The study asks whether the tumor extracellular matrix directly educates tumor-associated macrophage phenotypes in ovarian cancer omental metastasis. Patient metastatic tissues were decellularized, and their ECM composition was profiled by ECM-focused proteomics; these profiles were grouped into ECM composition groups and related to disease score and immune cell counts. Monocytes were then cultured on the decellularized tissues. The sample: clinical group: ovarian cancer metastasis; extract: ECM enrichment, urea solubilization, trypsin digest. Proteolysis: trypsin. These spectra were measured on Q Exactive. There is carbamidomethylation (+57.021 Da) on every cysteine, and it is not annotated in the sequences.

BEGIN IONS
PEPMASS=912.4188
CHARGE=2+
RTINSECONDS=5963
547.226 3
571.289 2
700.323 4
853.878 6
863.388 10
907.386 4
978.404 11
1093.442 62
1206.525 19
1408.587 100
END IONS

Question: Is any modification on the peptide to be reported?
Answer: None to report.

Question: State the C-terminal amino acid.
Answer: Valine, V.

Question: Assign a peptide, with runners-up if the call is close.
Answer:
  DALRDEYDDLSDLNAV [very high, 99%]

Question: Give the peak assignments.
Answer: 547.226 b9^2; 571.289 b5; 700.323 b6; 853.878 b15^2; 863.388 b7; 1093.442 b9; 1206.525 b10; 1408.587 b12